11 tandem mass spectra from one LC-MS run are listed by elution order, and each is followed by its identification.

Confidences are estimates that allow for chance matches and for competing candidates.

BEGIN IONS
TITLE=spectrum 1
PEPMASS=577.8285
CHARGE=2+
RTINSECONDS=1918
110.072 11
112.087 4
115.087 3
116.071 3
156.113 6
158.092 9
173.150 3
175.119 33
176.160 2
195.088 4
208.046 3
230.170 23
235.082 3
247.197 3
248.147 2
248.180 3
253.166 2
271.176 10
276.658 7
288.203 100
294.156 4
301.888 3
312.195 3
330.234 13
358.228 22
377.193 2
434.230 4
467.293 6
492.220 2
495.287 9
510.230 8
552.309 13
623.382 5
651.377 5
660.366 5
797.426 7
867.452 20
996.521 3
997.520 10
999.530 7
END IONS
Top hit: [TMT6plex]-QHGVTDLR - very strong
Precursor mass error: +1.5 ppm | From protein: Myosin-binding protein C, cardiac-type (Mybpc3, Q3UIK0) | Location: 343-350
Fragment assignments: 175.119 -> y1, 288.203 -> y2, 660.366 -> y6, 797.426 -> y7, 358.228 -> b1, 495.287 -> b2, 552.309 -> b3, 651.377 -> b4, 867.452 -> b6, 434.230 -> b6++, 158.092 -> y1-NH3, 271.176 -> y2-NH3, 330.234 -> a1, 467.293 -> a2, 623.382 -> a4, 195.088 -> int HG, 294.156 -> int HGV, 110.072 -> imm H, 112.087 -> imm R-NH3, 230.170 -> cleaved tag

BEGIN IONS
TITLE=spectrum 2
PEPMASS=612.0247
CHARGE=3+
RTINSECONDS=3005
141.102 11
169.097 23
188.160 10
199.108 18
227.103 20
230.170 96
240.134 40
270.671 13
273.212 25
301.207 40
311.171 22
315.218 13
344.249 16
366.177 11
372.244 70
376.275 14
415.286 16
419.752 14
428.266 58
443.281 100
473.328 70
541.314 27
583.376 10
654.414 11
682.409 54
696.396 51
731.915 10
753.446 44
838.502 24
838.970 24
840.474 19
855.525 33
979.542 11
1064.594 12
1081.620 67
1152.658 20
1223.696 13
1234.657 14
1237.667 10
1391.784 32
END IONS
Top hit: [TMT6plex]-AAAPAAAPEPERPK[TMT6plex] - very strong
Precursor mass error: +0.5 ppm | From protein: Myosin light chain 3 (Myl3, P09542) | Location: 29-42
Fragment assignments: 376.275 -> y1, 473.328 -> y2, 315.218 -> y3++, 855.525 -> y5, 428.266 -> y5++, 1081.620 -> y7, 541.314 -> y7++, 1152.658 -> y8, 1223.696 -> y9, 1391.784 -> y11, 696.396 -> y11++, 731.915 -> y12++, 301.207 -> b1, 372.244 -> b2, 443.281 -> b3, 682.409 -> b6, 753.446 -> b7, 979.542 -> b9, 838.502 -> y5-NH3, 419.752 -> y5-NH3++, 1064.594 -> y7-NH3, 273.212 -> a1, 344.249 -> a2, 415.286 -> a3, 654.414 -> a6, 141.102 -> int AP-CO, 169.097 -> int AP, 199.108 -> int PE-CO, 227.103 -> int PE, 240.134 -> int AAP, 311.171 -> int AAPA, 230.170 -> cleaved tag

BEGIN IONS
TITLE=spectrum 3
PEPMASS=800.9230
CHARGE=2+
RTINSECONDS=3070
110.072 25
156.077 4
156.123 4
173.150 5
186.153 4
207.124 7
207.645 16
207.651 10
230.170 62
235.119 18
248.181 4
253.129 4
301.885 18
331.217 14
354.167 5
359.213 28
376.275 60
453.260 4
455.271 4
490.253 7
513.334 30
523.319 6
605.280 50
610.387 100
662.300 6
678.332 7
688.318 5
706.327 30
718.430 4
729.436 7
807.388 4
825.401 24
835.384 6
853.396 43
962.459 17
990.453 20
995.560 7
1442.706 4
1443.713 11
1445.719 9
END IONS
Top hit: [TMT6plex]-EMDTFHPHK[TMT6plex] at M+1 - very strong
From protein: Nidogen-1 (Nid1, P10493) | Location: 1181-1189
Fragment assignments: 376.275 -> y1, 513.334 -> y2, 610.387 -> y3, 995.560 -> y6, 359.213 -> b1, 490.253 -> b2, 605.280 -> b3, 706.327 -> b4, 853.396 -> b5, 990.453 -> b6, 729.436 -> y4-H2O, 688.318 -> b4-H2O, 835.384 -> b5-H2O, 331.217 -> a1, 678.332 -> a4, 825.401 -> a5, 962.459 -> a6, 207.124 -> int HP-CO, 235.119 -> int HP, 110.072 -> imm H, 230.170 -> cleaved tag

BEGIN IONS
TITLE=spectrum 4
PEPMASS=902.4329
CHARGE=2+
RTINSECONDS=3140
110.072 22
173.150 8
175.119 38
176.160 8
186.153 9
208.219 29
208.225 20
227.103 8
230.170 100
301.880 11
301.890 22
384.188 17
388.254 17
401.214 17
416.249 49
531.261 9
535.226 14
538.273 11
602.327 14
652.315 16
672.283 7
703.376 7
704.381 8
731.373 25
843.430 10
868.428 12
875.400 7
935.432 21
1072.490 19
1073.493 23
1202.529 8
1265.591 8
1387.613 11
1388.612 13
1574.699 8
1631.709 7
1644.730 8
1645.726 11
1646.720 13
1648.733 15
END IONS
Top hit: [TMT6plex]-WWEHGPENHPER at M+1 - very strong
From protein: Ryanodine receptor 2 (Ryr2, E9Q401) | Location: 3248-3259
Fragment assignments: 175.119 -> y1, 401.214 -> y3, 538.273 -> y4, 652.315 -> y5, 935.432 -> y8, 1072.490 -> y9, 1387.613 -> y11, 416.249 -> b1, 602.327 -> b2, 731.373 -> b3, 868.428 -> b4, 1265.591 -> b8, 384.188 -> y3-NH3, 388.254 -> a1, 703.376 -> a3, 227.103 -> int PE, 110.072 -> imm H, 230.170 -> cleaved tag, 704.381 -> a3 isotope, 1073.493 -> y9 isotope, 1388.612 -> y11 isotope

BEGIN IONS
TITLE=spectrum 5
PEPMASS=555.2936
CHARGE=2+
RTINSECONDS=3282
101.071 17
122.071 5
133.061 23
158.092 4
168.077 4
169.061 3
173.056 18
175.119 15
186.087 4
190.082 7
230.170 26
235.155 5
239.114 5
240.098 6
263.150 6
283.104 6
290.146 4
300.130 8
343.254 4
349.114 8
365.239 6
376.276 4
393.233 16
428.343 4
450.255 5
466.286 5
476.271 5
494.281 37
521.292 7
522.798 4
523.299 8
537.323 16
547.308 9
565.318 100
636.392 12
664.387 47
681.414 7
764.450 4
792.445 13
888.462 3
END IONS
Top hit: [TMT6plex]-YTAVQQGN - very strong
Precursor mass error: +1.0 ppm | From protein: Filamin-C (Flnc, Q8VHX6) | Location: 933-940
Fragment assignments: 133.061 -> y1, 190.082 -> y2, 393.233 -> b1, 494.281 -> b2, 565.318 -> b3, 664.387 -> b4, 792.445 -> b5, 173.056 -> y2-NH3, 300.130 -> y3-H2O, 476.271 -> b2-H2O, 547.308 -> b3-H2O, 365.239 -> a1, 466.286 -> a2, 537.323 -> a3, 636.392 -> a4, 764.450 -> a5, 158.092 -> int QG-CO, 186.087 -> int QG, 101.071 -> imm Q, 230.170 -> cleaved tag

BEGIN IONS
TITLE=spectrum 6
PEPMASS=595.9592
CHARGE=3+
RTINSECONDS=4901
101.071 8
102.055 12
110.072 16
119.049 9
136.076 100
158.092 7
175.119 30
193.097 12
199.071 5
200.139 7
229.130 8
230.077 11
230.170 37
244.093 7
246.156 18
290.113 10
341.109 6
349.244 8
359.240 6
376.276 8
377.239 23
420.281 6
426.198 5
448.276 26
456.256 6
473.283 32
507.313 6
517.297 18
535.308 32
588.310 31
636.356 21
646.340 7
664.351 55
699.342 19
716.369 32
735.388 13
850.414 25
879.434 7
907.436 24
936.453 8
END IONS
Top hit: [TMT6plex]-FASEAN[Deamidated]GYQDNIAR - very strong
Precursor mass error: +1.4 ppm | From protein: Desmin (Des, P31001) | Location: 355-368
Fragment assignments: 175.119 -> y1, 246.156 -> y2, 359.240 -> y3, 473.283 -> y4, 588.310 -> y5, 716.369 -> y6, 879.434 -> y7, 936.453 -> y8, 377.239 -> b1, 448.276 -> b2, 535.308 -> b3, 664.351 -> b4, 735.388 -> b5, 850.414 -> b6, 907.436 -> b7, 158.092 -> y1-NH3, 229.130 -> y2-NH3, 456.256 -> y4-NH3, 699.342 -> y6-NH3, 517.297 -> b3-H2O, 646.340 -> b4-H2O, 349.244 -> a1, 420.281 -> a2, 507.313 -> a3, 636.356 -> a4, 230.077 -> int DN, 244.093 -> int QD, 101.071 -> imm Q, 102.055 -> imm E, 136.076 -> imm Y, 230.170 -> cleaved tag

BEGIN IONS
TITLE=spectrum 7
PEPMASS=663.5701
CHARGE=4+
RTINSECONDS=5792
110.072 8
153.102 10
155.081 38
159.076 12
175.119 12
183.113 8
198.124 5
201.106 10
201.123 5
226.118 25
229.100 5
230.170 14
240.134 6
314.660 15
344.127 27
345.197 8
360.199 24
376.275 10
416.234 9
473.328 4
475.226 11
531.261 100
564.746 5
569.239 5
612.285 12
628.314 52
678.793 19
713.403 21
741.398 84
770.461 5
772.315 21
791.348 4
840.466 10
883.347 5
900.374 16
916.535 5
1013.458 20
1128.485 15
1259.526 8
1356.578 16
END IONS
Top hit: [TMT6plex]-DADPLVTGAPGAPMDLQC[Carbamidomethyl]HDANR at M+1 - very strong
From protein: Myomesin 2 (Myom2, Q14BI5) | Location: 374-396
Fragment assignments: 175.119 -> y1, 360.199 -> y3, 475.226 -> y4, 612.285 -> y5, 772.315 -> y6, 900.374 -> y7, 1013.458 -> y8, 1128.485 -> y9, 564.746 -> y9++, 1259.526 -> y10, 1356.578 -> y11, 678.793 -> y11++, 791.348 -> y14++, 345.197 -> b1, 416.234 -> b2, 531.261 -> b3, 628.314 -> b4, 741.398 -> b5, 840.466 -> b6, 883.347 -> y7-NH3, 713.403 -> a5, 155.081 -> int PG, 159.076 -> int TG, 183.113 -> int VT-H2O, 201.106 -> int PM-CO, 201.123 -> int VT, 226.118 -> int GAP, 229.100 -> int PM, 344.127 -> int PMD, 569.239 -> int PGAPMD, 110.072 -> imm H, 230.170 -> cleaved tag

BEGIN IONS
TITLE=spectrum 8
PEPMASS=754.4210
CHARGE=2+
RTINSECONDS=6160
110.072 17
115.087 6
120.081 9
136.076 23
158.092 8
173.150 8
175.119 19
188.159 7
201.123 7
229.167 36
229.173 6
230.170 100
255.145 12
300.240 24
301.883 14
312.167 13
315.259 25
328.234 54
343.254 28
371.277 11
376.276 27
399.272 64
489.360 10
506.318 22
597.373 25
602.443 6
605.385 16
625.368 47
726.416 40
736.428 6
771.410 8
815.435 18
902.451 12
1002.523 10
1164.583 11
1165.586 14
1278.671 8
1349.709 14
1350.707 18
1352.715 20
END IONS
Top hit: [TMT6plex]-LYVMGGSQLGPR at M+1 - strong
From protein: Kelch-like protein 31 (Klhl31, Q8BWA5) | Location: 515-526
Fragment assignments: 175.119 -> y1, 771.410 -> y8, 902.451 -> y9, 1164.583 -> y11, 343.254 -> b1, 506.318 -> b2, 605.385 -> b3, 736.428 -> b4, 158.092 -> y1-NH3, 255.145 -> y2-NH3, 312.167 -> y3-NH3, 315.259 -> a1, 136.076 -> imm Y, 230.170 -> cleaved tag, 1165.586 -> y11 isotope

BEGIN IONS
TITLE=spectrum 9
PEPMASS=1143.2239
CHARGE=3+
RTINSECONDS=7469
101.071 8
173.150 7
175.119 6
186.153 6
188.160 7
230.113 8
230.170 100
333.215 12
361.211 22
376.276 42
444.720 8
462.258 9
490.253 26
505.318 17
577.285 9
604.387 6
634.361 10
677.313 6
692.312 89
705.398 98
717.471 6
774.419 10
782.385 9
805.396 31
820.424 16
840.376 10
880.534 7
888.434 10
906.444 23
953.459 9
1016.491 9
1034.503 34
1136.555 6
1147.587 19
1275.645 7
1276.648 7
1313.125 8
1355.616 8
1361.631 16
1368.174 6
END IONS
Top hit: [TMT6plex]-MESDLTQLQTEVEEAVQEC[Carbamidomethyl]RN[Deamidated]AEEK[TMT6plex] at M+2 - strong
From protein: Myosin-6 (Myh6, Q02566) | Location: 1732-1756
Fragment assignments: 376.276 -> y1, 505.318 -> y2, 634.361 -> y3, 705.398 -> y4, 820.424 -> y5, 1136.555 -> y7, 782.385 -> y11++, 361.211 -> b1, 490.253 -> b2, 577.285 -> b3, 692.312 -> b4, 805.396 -> b5, 906.444 -> b6, 1034.503 -> b7, 1147.587 -> b8, 1275.645 -> b9, 888.434 -> b6-H2O, 1016.491 -> b7-H2O, 333.215 -> a1, 462.258 -> a2, 230.113 -> int TQ, 101.071 -> imm Q, 230.170 -> cleaved tag, 1276.648 -> b9 isotope

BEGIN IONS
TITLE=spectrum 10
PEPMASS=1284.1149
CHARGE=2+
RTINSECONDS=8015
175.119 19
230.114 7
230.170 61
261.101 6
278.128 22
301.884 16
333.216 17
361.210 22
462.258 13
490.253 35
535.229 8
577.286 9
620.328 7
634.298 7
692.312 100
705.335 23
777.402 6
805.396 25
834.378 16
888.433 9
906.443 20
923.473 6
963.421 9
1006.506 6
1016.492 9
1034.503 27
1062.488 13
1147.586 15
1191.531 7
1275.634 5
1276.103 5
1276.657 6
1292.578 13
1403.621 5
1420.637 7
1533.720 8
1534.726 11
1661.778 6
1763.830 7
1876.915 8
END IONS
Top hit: [TMT6plex]-MESDLTQLQTEVEEAVQECR - very strong
Precursor mass error: +2.3 ppm | From protein: Myosin-6 (Myh6, Q02566) | Location: 1732-1751
Fragment assignments: 175.119 -> y1, 278.128 -> y2, 535.229 -> y4, 634.298 -> y5, 705.335 -> y6, 834.378 -> y7, 963.421 -> y8, 1062.488 -> y9, 1191.531 -> y10, 1292.578 -> y11, 1420.637 -> y12, 1533.720 -> y13, 1661.778 -> y14, 361.210 -> b1, 490.253 -> b2, 577.286 -> b3, 692.312 -> b4, 805.396 -> b5, 906.443 -> b6, 1034.503 -> b7, 1147.586 -> b8, 1275.634 -> b9, 261.101 -> y2-NH3, 1403.621 -> y12-NH3, 888.433 -> b6-H2O, 1016.492 -> b7-H2O, 333.216 -> a1, 462.258 -> a2, 777.402 -> a5, 1006.506 -> a7, 230.114 -> int TQ, 230.170 -> cleaved tag, 1534.726 -> y13 isotope

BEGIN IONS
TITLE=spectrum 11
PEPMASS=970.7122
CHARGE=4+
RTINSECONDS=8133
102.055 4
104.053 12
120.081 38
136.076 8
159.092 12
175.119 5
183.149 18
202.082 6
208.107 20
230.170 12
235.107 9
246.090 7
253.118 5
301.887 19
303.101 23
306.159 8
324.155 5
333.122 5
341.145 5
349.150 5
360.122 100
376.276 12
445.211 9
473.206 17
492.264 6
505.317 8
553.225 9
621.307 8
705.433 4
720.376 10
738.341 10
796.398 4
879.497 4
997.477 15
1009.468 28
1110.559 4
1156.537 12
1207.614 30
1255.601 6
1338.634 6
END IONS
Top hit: [TMT6plex]-FDEVSSDFVTFSWEPPENDGGVPISNYVVEMR at M+2 - strong
From protein: Titin (Ttn, A2ASS6) | Location: 22957-22988
Fragment assignments: 175.119 -> y1, 306.159 -> y2, 796.398 -> y6, 997.477 -> y8, 1110.559 -> y9, 1207.614 -> y10, 492.264 -> b2, 621.307 -> b3, 720.376 -> b4, 1009.468 -> b7, 1156.537 -> b8, 1255.601 -> b9, 1338.634 -> b10-H2O, 202.082 -> int SN, 235.107 -> int FS, 324.155 -> int EPP, 341.145 -> int PEN, 553.225 -> int PPEND, 102.055 -> imm E, 104.053 -> imm M, 120.081 -> imm F, 136.076 -> imm Y, 159.092 -> imm W, 230.170 -> cleaved tag

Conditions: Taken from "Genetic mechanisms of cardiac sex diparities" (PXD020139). Material from Mus musculus was analysed. The sample: material: heart; mixed conditions: sexes and strains or genotypes in one TMT set; fraction: 3. Digestion: trypsin. The spectra come from Q Exactive HF, and fragmentation was by HCD.